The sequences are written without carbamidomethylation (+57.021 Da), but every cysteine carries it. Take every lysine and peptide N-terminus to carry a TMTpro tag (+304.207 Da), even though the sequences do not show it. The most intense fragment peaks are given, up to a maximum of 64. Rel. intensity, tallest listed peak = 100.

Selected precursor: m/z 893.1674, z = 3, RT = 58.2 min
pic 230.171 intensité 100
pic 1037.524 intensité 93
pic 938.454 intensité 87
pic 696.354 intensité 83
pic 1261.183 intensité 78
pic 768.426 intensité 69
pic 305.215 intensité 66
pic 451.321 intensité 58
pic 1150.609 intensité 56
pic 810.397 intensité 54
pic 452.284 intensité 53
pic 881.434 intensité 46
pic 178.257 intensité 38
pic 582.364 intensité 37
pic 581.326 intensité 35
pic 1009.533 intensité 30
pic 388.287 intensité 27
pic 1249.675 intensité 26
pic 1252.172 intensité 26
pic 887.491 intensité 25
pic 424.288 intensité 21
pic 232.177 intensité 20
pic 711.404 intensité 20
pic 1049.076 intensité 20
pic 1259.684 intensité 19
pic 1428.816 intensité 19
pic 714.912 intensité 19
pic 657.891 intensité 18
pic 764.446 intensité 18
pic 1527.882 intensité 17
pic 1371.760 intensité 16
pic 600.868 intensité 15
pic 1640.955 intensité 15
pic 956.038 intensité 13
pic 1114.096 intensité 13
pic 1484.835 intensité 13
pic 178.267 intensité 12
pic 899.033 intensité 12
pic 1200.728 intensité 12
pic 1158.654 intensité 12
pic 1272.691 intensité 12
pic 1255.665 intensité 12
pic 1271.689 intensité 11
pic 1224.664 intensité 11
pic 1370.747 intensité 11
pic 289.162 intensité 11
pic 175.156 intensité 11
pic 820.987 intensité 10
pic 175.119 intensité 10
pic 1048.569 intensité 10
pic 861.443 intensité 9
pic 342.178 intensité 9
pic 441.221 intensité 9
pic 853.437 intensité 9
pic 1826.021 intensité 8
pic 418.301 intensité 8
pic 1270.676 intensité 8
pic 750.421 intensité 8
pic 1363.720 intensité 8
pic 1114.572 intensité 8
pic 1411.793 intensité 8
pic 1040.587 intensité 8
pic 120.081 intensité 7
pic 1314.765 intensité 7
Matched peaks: b7 = 1037.524, b6 = 938.454, b3 = 696.354, y4 = 768.426, intact tag = 305.215, y1 = 451.321, b8 = 1150.609, b4 = 810.397, b1 = 452.284, b5 = 881.434, y2 = 582.364, b2 = 581.326, a7 = 1009.533, b9 = 1249.675, parent-NH3^3 = 887.491, a1 = 424.288, y3 = 711.404, b14^2+i = 1049.076, y7 = 1428.816, y7^2 = 714.912, y6^2 = 657.891, y8^2 = 764.446, y8 = 1527.882, y5^2 = 600.868, y9 = 1640.955, b15^2 = 1114.096, y11^2 = 899.033, y5 = 1200.728, y9^2 = 820.987, b14^2 = 1048.569, internal NAGV = 342.178, a5 = 853.437, y4-H2O = 750.421, b10 = 1363.720, y7-NH3 = 1411.793, imm F = 120.081, y6 = 1314.765
Hits:
  FEDNAGVIVNNKGEMK: 0.99
Mods: only the fixed ones; Formula: C99[13C]21H196N24[15N]6O35S; Matched intensity: 68%; Source protein: Large ribosomal subunit protein uL14 (Rpl23, P62830); Location: 98-113; Peptide ends: one end was not made by the enzyme; Order not fixed by the main ion series: none

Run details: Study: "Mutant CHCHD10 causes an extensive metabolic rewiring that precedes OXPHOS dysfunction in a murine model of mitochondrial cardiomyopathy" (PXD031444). The sample derives from Mus musculus. Conditions of this sample: material: heart. Protease used: trypsin. MS instrument: Orbitrap Fusion Lumos | fragmentation: HCD.